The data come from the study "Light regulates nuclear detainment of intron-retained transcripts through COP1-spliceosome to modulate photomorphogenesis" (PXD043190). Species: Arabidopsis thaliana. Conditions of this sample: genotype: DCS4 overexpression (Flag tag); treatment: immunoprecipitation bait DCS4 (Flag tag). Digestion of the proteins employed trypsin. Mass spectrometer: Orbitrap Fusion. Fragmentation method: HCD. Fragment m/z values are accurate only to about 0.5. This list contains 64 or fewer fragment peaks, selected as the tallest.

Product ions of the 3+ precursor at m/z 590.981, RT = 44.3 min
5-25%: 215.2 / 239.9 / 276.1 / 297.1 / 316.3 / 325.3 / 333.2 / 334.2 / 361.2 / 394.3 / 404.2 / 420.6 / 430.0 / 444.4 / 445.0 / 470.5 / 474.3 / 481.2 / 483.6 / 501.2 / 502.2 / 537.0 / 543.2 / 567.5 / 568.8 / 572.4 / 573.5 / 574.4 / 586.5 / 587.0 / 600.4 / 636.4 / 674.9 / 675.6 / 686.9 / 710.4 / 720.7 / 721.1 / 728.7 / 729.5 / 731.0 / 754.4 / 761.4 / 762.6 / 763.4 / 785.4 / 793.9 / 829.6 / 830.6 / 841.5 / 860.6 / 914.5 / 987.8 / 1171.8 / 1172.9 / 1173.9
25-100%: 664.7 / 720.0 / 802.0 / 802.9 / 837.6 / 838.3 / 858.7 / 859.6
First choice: PAFQGVGQKPGTEIWR (almost certain, 99%)
PTMs: none
Calculated monoisotopic mass: 1769.9213 Da
Bond coverage: 11 of 15
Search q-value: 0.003
Observed mass: 1769.921 Da
Specificity: one end was not made by the enzyme
Residues whose order the peaks leave open: G7-Q8, G11-E13, W15-R16
Fragment matches:
361.2  y2
474.3  y3
761.4  y6
858.7  y7
430.0  y7²⁺
1171.8  y10
664.7  y12²⁺
728.7  y13²⁺
802.0  y14²⁺
837.6  y15²⁺
316.3  b3
444.4  b4
501.2  b5
600.4  b6
785.4  b8
841.5  y7-NH3
572.4  a6
586.5  y10²⁺ or y4-NH3
762.6  y6+i
859.6  y7+i
1172.9  y10+i